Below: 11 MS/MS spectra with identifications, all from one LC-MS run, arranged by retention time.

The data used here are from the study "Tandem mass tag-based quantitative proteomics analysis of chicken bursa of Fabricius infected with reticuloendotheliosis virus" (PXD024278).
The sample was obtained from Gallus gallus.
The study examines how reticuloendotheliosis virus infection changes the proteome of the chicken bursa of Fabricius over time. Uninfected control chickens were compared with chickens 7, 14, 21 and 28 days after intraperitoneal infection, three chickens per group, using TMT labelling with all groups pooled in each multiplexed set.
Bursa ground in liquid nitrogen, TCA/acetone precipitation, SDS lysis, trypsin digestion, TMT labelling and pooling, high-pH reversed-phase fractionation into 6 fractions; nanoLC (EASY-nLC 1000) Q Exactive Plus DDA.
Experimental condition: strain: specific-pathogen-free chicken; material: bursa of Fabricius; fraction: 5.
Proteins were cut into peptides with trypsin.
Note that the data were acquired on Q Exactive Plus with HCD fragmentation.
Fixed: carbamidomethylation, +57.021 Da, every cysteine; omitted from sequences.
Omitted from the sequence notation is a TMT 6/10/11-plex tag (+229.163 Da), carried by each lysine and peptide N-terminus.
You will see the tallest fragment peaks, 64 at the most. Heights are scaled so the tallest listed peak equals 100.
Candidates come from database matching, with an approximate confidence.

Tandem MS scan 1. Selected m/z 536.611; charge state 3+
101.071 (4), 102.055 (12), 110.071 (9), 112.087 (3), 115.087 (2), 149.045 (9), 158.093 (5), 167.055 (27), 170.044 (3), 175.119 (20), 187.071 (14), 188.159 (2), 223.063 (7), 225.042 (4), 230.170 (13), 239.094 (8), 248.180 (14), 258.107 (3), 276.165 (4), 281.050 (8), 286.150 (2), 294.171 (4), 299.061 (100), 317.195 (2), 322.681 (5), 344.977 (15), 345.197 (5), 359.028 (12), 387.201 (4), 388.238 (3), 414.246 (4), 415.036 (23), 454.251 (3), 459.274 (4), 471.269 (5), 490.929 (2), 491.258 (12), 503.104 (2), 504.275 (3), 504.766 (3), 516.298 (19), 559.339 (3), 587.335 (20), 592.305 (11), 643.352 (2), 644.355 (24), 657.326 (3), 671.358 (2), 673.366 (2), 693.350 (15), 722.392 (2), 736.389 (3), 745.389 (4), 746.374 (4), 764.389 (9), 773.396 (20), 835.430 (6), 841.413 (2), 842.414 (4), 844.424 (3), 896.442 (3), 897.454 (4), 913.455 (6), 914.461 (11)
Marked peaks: 175.119 = y1; 491.258 = y4; 592.305 = y5; 693.350 = y6; 764.389 = y7; 835.430 = y8; 388.238 = b2; 459.274 = b3; 516.298 = b4; 587.335 = b5; 644.355 = b6; 773.396 = b7; 158.093 = y1-NH3; 286.150 = y2-NH3; 387.201 = y3-NH3; 746.374 = y7-H2O; 897.454 = b9-H2O; 559.339 = a5; 258.107 = int. AGE; 101.071 = Imm-Q; 102.055 = Imm-E; 112.087 = Imm-R-NH3; 230.170 = tag ion
Sequence: SAAGAGEAATTSTQR (99%)
Theoretical neutral mass: 1606.8114 Da; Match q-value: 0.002; Protein's organism: Gallus gallus; Neutral mass: 1606.811 Da

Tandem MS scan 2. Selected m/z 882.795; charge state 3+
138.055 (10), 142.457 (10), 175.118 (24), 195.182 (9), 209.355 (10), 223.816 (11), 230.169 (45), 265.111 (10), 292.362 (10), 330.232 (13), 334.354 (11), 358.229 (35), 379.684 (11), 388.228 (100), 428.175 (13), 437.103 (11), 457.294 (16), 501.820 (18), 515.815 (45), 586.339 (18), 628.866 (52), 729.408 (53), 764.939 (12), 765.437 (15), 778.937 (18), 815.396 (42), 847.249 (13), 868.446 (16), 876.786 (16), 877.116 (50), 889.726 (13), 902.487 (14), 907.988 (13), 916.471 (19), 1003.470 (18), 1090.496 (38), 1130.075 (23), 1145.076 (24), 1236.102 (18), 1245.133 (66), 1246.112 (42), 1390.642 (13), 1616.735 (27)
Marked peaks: 175.118 = y1; 388.228 = y4; 815.396 = y8; 1003.470 = y10; 1090.496 = y11; 1390.642 = y14; 1616.735 = y16; 1145.076 = y20 2+; 358.229 = b1; 457.294 = b2; 586.339 = b3; 515.815 = b5 2+; 628.866 = b7 2+; 729.408 = b9 2+; 778.937 = b10 2+; 916.471 = b13 2+; 1130.075 = b17 2+; 907.988 = b13-NH3 2+; 330.232 = a1; 876.786 = p-H2O 3+; 877.116 = p-NH3 3+; 428.175 = int. PESN; 230.169 = tag ion
Sequence: QVESKPESNVSSTPQSN(deam)GGVR (98%)
Theoretical neutral mass: 2645.3662 Da; Protein's organism: Gallus gallus; Neutral mass: 2645.363 Da

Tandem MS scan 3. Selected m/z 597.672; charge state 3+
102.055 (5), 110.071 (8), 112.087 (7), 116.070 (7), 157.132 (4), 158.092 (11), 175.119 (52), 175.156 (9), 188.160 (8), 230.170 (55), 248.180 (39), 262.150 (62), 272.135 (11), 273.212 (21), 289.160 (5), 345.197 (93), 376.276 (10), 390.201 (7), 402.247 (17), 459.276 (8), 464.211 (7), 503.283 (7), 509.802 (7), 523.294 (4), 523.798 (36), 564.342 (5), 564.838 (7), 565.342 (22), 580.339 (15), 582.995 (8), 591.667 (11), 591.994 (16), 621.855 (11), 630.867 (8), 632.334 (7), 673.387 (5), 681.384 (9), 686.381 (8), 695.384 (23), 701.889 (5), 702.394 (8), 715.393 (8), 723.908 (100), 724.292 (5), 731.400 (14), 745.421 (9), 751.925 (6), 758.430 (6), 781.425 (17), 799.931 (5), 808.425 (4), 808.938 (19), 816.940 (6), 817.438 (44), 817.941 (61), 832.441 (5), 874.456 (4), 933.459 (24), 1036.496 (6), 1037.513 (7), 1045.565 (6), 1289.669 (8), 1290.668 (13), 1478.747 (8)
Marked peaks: 175.119 = y1; 289.160 = y2; 402.247 = y3; 632.334 = y5; 745.421 = y6; 874.456 = y7; 673.387 = y9 2+; 723.908 = y10 2+; 345.197 = b1; 459.276 = b4 2+; 523.798 = b5 2+; 580.339 = b6 2+; 630.867 = b7 2+; 695.384 = b8 2+; 751.925 = b9 2+; 808.938 = b10 2+; 158.092 = y1-NH3; 272.135 = y2-NH3; 715.393 = y10-NH3 2+; 621.855 = b7-H2O 2+; 686.381 = b8-H2O 2+; 591.667 = p-H2O 3+; 591.994 = p-NH3 3+; 702.394 = int. TKNE; 102.055 = Imm-E; 112.087 = Imm-R-NH3; 230.170 = tag ion
Sequence: N(deam)TKNEITEINR (99%)
Theoretical neutral mass: 1789.9940 Da; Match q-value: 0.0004; Neutral mass: 1789.994 Da

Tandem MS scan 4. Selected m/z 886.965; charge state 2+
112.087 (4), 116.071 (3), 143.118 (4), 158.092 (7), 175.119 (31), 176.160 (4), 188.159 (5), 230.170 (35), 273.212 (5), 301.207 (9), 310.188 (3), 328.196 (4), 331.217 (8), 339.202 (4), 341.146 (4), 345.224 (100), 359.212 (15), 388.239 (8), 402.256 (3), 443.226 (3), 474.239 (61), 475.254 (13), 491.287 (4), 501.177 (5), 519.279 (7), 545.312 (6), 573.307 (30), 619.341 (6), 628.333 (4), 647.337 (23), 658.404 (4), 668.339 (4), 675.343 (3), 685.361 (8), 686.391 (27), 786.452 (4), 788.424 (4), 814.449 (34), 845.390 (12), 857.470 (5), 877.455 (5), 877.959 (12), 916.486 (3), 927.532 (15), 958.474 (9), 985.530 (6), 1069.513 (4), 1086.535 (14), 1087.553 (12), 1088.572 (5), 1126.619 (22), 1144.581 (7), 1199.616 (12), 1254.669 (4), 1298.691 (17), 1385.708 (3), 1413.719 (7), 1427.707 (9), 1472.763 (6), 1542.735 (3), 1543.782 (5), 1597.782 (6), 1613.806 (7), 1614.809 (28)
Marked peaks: 175.119 = y1; 345.224 = y3; 685.361 = y7; 845.390 = y8; 958.474 = y9; 1086.535 = y10; 1199.616 = y11; 1298.691 = y12; 1413.719 = y13; 359.212 = b1; 474.239 = b2; 573.307 = b3; 686.391 = b4; 814.449 = b5; 927.532 = b6; 1087.553 = b7; 1144.581 = b8; 1427.707 = b11; 158.092 = y1-NH3; 328.196 = y3-NH3; 443.226 = y4-NH3; 668.339 = y7-NH3; 1069.513 = y10-NH3; 331.217 = a1; 545.312 = a3; 786.452 = a5; 877.455 = p-H2O 2+; 341.146 = int. GPAD; 112.087 = Imm-R-NH3; 230.170 = tag ion; 877.959 = p-H2O 2+ 13C
Sequence: EDVIQICGPADGIR at M+1 (99%)
Theoretical neutral mass: 1770.9137 Da; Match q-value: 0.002; Neutral mass: 1771.915 Da (M+1 peak)

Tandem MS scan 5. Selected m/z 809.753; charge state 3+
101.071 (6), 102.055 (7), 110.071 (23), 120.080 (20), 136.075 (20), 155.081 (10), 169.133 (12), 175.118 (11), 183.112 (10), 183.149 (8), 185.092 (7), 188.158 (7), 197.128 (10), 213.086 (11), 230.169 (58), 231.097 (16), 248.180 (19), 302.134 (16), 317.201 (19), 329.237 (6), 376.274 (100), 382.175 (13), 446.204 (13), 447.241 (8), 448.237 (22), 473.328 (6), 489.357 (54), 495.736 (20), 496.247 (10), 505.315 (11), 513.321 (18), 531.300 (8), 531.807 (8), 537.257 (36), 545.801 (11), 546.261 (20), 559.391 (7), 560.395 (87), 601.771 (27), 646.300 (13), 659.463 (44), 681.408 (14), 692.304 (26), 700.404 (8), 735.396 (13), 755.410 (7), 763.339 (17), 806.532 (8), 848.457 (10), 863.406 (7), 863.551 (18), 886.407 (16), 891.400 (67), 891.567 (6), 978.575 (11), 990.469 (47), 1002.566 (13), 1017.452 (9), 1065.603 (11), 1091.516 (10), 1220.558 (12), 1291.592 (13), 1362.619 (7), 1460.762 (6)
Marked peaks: 376.274 = y1; 489.357 = y2; 560.395 = y3; 659.463 = y4; 806.532 = y5; 863.551 = y6; 978.575 = y7; 1065.603 = y8; 448.237 = b1; 692.304 = b3; 763.339 = b4; 891.400 = b5; 990.469 = b6; 1091.516 = b7; 1220.558 = b8; 1291.592 = b9; 1362.619 = b10; 863.406 = a5; 213.086 = int. TE-H2O; 231.097 = int. TE; 302.134 = int. TEA; 101.071 = Imm-Q; 102.055 = Imm-E; 120.080 = Imm-F; 230.169 = tag ion
Sequence: W(diox)EDAQVTEAASDGFVAIK (90%)
Theoretical neutral mass: 2426.2371 Da; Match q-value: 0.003; Protein's organism: Gallus gallus; Neutral mass: 2426.237 Da

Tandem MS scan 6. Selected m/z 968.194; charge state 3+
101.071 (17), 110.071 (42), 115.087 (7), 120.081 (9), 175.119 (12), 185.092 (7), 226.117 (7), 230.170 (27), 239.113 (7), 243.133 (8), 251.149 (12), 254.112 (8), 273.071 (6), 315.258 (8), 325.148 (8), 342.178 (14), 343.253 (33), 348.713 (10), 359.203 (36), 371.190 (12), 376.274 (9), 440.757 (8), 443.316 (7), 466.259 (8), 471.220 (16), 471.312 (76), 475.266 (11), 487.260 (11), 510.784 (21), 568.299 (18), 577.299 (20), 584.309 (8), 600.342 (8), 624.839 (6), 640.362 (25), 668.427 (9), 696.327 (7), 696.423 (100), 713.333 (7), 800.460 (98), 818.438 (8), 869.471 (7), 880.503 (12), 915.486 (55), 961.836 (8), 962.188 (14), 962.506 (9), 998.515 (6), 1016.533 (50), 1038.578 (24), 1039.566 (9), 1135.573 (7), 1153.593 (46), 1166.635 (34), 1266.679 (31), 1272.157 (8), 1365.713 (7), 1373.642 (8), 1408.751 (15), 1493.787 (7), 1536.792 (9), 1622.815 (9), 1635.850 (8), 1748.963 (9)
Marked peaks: 175.119 = y1; 359.203 = y3; 487.260 = y4; 600.342 = y5; 800.460 = y7; 915.486 = y8; 1016.533 = y9; 1153.593 = y10; 577.299 = y10 2+; 1266.679 = y11; 1493.787 = y13; 343.253 = b1; 471.312 = b2; 696.423 = b4; 880.503 = b6; 1038.578 = b8; 1166.635 = b9; 1408.751 = b11; 1748.963 = b14; 342.178 = y3-NH3; 998.515 = y9-H2O; 1135.573 = y10-H2O; 568.299 = y10-H2O 2+; 624.839 = y11-H2O 2+; 315.258 = a1; 443.316 = a2; 668.427 = a4; 962.188 = p-NH3 3+; 185.092 = int. PS; 226.117 = int. QP; 239.113 = int. HT; 243.133 = int. LE; 251.149 = int. LH; 371.190 = int. QLE; 471.220 = int. PSSAQ; 101.071 = Imm-Q; 110.071 = Imm-H; 230.170 = tag ion
Sequence: LQPQPSSAQLEQVLHTN(deam)SLLQPSR at M+1 (90%)
Theoretical neutral mass: 2900.5559 Da; Protein's organism: Gallus gallus; Neutral mass: 2901.560 Da (M+1 peak)

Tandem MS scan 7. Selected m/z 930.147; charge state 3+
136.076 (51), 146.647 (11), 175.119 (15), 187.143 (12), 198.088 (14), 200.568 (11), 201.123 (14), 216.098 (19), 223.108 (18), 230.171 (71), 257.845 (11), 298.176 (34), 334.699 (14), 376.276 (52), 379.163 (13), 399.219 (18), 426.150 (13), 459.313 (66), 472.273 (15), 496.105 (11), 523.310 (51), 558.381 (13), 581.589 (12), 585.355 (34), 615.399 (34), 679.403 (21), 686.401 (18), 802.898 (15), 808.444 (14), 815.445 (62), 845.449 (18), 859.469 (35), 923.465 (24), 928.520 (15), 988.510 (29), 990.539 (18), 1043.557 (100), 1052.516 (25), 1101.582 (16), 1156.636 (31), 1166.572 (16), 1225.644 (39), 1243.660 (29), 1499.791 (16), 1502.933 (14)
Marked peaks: 376.276 = y1; 523.310 = y2; 679.403 = y4; 808.444 = y5; 923.465 = y6; 1052.516 = y7; 472.273 = b2; 585.355 = b3; 686.401 = b4; 815.445 = b5; 928.520 = b6; 1043.557 = b7; 1156.636 = b8; 1243.660 = b9; 459.313 = y2-CH4SO; 558.381 = y3-CH4SO; 615.399 = y4-CH4SO; 859.469 = y6-CH4SO; 988.510 = y7-CH4SO; 1225.644 = b9-H2O; 198.088 = int. NT-H2O; 201.123 = int. LS; 216.098 = int. NT; 379.163 = int. YNT; 136.076 = Imm-Y; 230.171 = tag ion
Sequence: QNLTELDLSYNTLEDEGVM(ox)K at M+2 (99%)
Theoretical neutral mass: 2785.4097 Da; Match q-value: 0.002; Neutral mass: 2787.419 Da (M+2 peak)

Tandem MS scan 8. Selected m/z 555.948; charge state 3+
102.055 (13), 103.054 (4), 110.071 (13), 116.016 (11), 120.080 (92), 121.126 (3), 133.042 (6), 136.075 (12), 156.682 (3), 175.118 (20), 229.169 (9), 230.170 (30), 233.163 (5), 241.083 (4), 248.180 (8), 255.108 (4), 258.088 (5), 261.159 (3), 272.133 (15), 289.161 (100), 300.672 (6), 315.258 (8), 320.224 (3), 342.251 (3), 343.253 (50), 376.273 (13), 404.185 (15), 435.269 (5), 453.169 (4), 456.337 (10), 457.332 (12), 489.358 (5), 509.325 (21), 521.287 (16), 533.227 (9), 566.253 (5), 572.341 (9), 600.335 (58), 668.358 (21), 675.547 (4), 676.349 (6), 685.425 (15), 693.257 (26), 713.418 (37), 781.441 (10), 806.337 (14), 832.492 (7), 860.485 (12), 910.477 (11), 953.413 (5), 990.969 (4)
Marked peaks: 175.118 = y1; 289.161 = y2; 404.185 = y3; 533.227 = y4; 693.257 = y5; 806.337 = y6; 953.413 = y7; 343.253 = b1; 600.335 = b3; 713.418 = b4; 860.485 = b5; 272.133 = y2-NH3; 315.258 = a1; 572.341 = a3; 685.425 = a4; 832.492 = a5; 233.163 = int. IF-CO; 258.088 = int. PC; 261.159 = int. IF; 102.055 = Imm-E; 120.080 = Imm-F; 133.042 = Imm-C(cam); 230.170 = tag ion
Sequence: LPCIFICEN(deam)NR (99%)
Theoretical neutral mass: 1664.8217 Da; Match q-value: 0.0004; Protein's organism: Gallus gallus; Neutral mass: 1664.822 Da

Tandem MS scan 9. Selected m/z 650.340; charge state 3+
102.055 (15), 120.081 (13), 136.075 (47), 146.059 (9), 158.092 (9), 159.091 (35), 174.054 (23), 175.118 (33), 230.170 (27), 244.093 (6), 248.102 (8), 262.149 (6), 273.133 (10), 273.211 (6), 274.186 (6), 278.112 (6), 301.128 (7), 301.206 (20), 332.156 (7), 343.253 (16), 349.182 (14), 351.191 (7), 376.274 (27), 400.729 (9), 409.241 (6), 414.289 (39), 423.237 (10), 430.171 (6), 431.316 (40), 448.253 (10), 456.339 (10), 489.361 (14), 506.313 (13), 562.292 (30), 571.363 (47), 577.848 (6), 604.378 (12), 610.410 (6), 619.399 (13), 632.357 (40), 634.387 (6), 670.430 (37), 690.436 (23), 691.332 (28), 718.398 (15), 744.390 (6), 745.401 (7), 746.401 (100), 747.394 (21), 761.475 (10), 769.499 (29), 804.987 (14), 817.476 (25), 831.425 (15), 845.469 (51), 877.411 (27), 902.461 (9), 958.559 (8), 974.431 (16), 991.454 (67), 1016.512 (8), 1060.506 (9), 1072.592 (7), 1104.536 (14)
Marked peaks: 175.118 = y1; 262.149 = y2; 349.182 = y3; 448.253 = y4; 562.292 = y5; 691.332 = y6; 877.411 = y7; 991.454 = y8; 1104.536 = y9; 301.206 = b1; 414.289 = b2; 632.357 = b3; 746.401 = b4; 845.469 = b5; 958.559 = b6; 1072.592 = b7; 158.092 = y1-NH3; 332.156 = y3-NH3; 273.133 = y5-NH3 2+; 974.431 = y8-NH3; 273.211 = a1; 817.476 = a5; 244.093 = int. EN; 301.128 = int. NW; 430.171 = int. NWE; 102.055 = Imm-E; 159.091 = Imm-W; 230.170 = tag ion
Sequence: AIW(diox)NVINWENVSSR (90%)
Theoretical neutral mass: 1948.0006 Da; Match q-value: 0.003; Protein's organism: Gallus gallus; Neutral mass: 1947.998 Da

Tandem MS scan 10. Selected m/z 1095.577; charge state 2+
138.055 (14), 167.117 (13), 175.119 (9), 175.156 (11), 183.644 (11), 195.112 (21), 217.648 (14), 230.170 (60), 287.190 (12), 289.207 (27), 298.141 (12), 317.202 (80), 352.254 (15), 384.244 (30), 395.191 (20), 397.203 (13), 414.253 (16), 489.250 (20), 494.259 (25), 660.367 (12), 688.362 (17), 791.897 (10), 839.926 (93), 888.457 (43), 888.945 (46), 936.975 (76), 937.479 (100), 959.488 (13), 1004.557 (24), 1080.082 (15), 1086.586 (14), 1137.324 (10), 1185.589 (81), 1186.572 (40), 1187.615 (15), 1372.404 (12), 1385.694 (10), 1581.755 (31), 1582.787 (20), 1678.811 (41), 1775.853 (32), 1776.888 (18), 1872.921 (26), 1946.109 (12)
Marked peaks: 175.119 = y1; 489.250 = y3; 959.488 = y7; 1185.589 = y9; 1678.811 = y14; 839.926 = y14 2+; 888.457 = y15 2+; 1872.921 = y16; 936.975 = y16 2+; 317.202 = b1; 414.253 = b2; 1004.557 = b8; 289.207 = a1; 167.117 = int. PP-CO; 195.112 = int. PP; 298.141 = int. PEA; 395.191 = int. PPEA; 494.259 = int. PPEAV; 230.170 = tag ion; 937.479 = y16 2+ 13C
Sequence: SPPPPEAVPEEVLEQWR at M+1 (85%); other (15%)
Theoretical neutral mass: 2188.1367 Da; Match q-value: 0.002; Neutral mass: 2189.139 Da (M+1 peak)

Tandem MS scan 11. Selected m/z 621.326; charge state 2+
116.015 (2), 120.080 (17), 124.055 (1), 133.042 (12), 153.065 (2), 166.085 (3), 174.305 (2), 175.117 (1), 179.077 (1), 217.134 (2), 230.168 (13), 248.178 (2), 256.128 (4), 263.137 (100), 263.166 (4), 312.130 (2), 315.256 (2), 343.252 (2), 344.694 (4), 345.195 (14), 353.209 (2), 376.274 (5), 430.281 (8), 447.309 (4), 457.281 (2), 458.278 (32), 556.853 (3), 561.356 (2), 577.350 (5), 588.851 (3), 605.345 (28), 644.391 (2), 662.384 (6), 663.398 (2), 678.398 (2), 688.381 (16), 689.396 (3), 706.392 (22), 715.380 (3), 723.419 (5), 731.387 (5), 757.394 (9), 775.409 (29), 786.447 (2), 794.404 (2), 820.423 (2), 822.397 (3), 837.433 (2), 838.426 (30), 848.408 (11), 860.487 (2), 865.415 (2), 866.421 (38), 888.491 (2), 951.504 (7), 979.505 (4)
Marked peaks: 166.085 = y1; 263.137 = y2; 345.195 = b1; 458.278 = b2; 605.345 = b3; 706.392 = b4; 866.421 = b5; 979.505 = b6; 688.381 = b4-H2O; 848.408 = b5-H2O; 430.281 = a2; 577.350 = a3; 678.398 = a4; 838.426 = a5; 120.080 = Imm-F; 133.042 = Imm-C(cam); 230.168 = tag ion
Sequence: DLFTCIPF (99%)
Theoretical neutral mass: 1240.6365 Da; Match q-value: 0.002; Protein's organism: Gallus gallus; Neutral mass: 1240.637 Da; Peptide ends: one end was not made by the enzyme